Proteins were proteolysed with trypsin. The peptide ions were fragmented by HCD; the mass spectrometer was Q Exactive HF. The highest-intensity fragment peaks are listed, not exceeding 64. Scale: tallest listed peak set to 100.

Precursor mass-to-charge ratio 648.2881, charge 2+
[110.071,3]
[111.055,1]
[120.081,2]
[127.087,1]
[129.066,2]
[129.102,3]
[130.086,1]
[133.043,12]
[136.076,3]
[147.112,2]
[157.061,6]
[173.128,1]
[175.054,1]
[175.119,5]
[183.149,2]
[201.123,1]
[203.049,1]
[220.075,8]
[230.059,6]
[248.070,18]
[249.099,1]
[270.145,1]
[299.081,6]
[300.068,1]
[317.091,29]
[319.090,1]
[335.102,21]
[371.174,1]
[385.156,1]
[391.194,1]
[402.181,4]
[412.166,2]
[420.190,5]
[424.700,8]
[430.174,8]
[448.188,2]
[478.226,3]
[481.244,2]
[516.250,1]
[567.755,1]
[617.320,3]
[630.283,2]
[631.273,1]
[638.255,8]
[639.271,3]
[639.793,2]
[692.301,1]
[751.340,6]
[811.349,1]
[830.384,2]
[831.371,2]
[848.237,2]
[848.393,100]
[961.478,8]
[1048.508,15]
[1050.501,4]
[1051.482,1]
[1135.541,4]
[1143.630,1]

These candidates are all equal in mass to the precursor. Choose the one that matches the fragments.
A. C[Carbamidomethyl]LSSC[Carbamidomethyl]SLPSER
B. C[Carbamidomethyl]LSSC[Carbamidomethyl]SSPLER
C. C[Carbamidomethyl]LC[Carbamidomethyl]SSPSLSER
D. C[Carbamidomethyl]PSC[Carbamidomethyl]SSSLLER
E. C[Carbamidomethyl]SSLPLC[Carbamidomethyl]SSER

E (C[Carbamidomethyl]SSLPLC[Carbamidomethyl]SSER).

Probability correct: 0.99
Matched peaks: a1 at 133.043 | int. SL-CO at 173.128 | y1 at 175.119 | int. SL at 201.123 | a2 at 220.075 | b2-H2O at 230.059 | b2 at 248.070 | b3-H2O at 317.091 | b3 at 335.102 | int. PLC[Carbamidomethyl] at 371.174 | y3 at 391.194 | a4 at 420.190 | y7(2+) at 424.700 | b4-H2O at 430.174 | b4 at 448.188 | y4 at 478.226 | y8(2+) at 481.244 | y9-NH3(2+) at 516.250 | y5 at 638.255 | y6 at 751.340 | y7-H2O at 830.384 | y7-NH3 at 831.371 | y7 at 848.393 | y8 at 961.478 | y9 at 1048.508 | y10 at 1135.541